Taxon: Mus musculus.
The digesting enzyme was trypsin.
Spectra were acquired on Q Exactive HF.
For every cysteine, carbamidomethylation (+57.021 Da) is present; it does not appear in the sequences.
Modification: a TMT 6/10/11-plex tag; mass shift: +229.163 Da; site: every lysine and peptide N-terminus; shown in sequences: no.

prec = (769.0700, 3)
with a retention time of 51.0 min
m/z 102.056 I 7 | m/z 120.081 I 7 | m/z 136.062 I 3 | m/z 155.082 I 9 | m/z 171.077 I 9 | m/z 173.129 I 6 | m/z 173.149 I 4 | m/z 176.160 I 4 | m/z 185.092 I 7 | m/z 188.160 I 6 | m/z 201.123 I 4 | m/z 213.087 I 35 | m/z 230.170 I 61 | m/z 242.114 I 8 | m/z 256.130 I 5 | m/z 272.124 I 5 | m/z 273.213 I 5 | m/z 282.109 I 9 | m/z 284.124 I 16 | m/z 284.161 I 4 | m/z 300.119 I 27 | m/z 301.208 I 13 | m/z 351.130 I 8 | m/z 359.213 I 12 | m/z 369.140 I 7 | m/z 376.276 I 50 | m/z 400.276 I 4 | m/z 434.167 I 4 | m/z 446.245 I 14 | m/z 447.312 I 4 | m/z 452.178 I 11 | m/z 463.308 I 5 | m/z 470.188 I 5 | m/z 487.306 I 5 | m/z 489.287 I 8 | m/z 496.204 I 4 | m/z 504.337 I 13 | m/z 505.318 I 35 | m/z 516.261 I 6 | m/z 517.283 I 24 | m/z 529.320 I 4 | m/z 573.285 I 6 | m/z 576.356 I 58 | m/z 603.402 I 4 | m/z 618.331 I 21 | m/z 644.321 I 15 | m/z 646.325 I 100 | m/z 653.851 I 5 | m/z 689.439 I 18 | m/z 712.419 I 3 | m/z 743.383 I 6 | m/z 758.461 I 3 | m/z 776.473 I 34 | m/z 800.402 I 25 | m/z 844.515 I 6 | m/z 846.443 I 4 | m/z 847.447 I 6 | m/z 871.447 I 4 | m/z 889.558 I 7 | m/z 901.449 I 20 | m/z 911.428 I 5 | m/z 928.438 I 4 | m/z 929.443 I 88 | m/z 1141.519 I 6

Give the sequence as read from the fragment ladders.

The precursor's neutral mass is 2304.188 Da, given m/z 769.0700 and charge 3+.

y series, reading in from the C-terminus, initial value water plus a proton (19.018):
y1 376.276: +357.258 = K(+229.16)
y2 505.318: +129.042 = E
y3 576.356: +71.038 = A
y4 689.439: +113.083 = L/I
y5 776.473: +87.034 = S
y6 889.558: +113.085 = L/I
The gap from the last y ion to the whole peptide (MH+) is 1415.64, which corresponds to a gap, left open

b series | from N-terminus | start H+ (1.007):
b1 359.213: +358.206 = E with the terminal +229.16
b2 446.245: +87.032 = S
b3 517.283: +71.038 = A
b4 646.325: +129.042 = E
b5 743.383: +97.058 = P
b6 800.402: +57.019 = G
b7 929.443: +129.041 = E
b9 1141.519: +212.076 = a gap that may be D + P (this step gives no order)

Between the cleavages of b 1141.519 and y 889.558, by the precursor mass: 275.13 = a gap that may be F + Q (this step gives no order)

Putting the steps together: ESAEPGE(212.076 Da)(275.13 Da)LSLAEK. This is not a full sequence. L stands for leucine or isoleucine, which have the same mass.

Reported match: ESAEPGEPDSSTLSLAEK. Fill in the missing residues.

PD accounts for the 212.076 gap (calc. 212.080).
SST accounts for the 275.13 gap (calc. 275.112).
Peptide mass: 2304.174 Da (calculated).

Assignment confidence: firm
Ions assigned:
646.325: b4
929.443: b7
230.170: cleaved tag
576.356: y3
376.276: y1
505.318: y2
213.087: PD internal
776.473: y5
300.119: PDS internal
800.402: b6
517.283: b3
618.331: a4
901.449: a7
689.439: y4
284.124: EPG internal
446.245: b2
359.213: b1
282.109: PDS-H2O internal
155.082: PG internal
489.287: a3
185.092: PD-CO internal
889.558: y6
102.056: immonium E
1141.519: b9
173.129: LS-CO internal
743.383: b5
911.428: b7-H2O
487.306: y2-H2O
201.123: LS internal
496.204: PGEPD internal
758.461: y5-H2O